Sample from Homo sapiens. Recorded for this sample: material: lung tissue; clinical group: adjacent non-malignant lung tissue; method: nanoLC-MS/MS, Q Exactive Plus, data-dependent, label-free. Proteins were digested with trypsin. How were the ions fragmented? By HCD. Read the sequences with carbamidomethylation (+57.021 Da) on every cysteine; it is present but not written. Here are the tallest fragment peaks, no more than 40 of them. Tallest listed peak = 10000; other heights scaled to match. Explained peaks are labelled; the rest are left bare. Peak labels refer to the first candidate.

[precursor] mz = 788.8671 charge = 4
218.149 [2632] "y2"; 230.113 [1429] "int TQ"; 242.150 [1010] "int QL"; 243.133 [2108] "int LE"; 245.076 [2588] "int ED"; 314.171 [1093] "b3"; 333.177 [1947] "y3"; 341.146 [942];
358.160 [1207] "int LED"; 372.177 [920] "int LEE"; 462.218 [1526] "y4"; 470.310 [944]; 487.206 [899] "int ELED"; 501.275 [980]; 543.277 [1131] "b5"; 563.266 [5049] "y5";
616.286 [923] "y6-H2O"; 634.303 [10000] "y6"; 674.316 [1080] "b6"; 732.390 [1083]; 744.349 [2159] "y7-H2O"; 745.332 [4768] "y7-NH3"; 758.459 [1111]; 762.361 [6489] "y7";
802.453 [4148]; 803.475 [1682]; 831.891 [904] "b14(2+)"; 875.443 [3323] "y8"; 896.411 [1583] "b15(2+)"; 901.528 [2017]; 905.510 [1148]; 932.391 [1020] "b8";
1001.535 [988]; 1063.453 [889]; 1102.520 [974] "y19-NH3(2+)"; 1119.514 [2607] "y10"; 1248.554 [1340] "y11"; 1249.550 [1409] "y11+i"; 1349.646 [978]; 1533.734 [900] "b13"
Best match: ALETQMEEMKTQLEELEDELQATEDAK [99%]
Mods: none; Calculated mass: 3151.4425 Da; Matched intensity: 79%; From protein: Myosin-11 (MYH11, P35749); Measured neutral mass: 3151.439 Da; Residues whose order the peaks leave open: A1-E3, T4-Q5, M9-L13, D18-E19, A26-K27